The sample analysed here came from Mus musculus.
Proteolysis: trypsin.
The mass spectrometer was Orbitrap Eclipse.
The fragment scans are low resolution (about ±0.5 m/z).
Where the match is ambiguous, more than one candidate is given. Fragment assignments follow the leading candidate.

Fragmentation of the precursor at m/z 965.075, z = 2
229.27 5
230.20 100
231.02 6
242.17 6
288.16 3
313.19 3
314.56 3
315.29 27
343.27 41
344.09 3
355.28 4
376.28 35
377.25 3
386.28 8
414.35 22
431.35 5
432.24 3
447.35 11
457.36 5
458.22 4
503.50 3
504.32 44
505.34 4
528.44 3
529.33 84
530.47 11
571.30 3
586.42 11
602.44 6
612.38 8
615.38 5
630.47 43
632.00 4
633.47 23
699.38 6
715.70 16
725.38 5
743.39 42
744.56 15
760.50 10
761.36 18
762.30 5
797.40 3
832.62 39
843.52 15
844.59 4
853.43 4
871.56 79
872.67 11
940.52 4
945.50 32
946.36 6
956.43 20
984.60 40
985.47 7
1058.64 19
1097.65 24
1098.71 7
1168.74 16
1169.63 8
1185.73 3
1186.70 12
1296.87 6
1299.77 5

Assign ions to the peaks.
376.28: y1, 447.35: y2, 504.32: y3, 633.47: y4, 761.36: y5, 832.62: y6, 945.50: y7, 1058.64: y8, 1186.70: y9, 1299.77: y10, 343.27: b1, 414.35: b2, 529.33: b3, 630.47: b4, 743.39: b5, 871.56: b6, 984.60: b7, 1097.65: b8, 1168.74: b9, 1296.87: b10, 615.38: y4-H2O, 612.38: b4-H2O, 725.38: b5-H2O, 853.43: b6-H2O, 315.29: a1, 386.28: a2, 602.44: a4, 843.52: a6, 377.25: y1 isotope, 505.34: y3 isotope, 530.47: b3 isotope, 744.56: b5 isotope, 762.30: y5 isotope, 872.67: b6 isotope, 946.36: y7 isotope, 985.47: b7 isotope, 1098.71: b8 isotope, 1169.63: b9 isotope

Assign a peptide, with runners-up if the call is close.
[TMT6plex]-LADTLQILAQEGAK[TMT6plex]
Assignment confidence: 99%

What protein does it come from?
Glutathione hydrolase 1 proenzyme (Ggt1, Q60928), residues 212 to 225.

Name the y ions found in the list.
y1, y2, y3, y4, y5, y6, y7, y8, y9 and y10.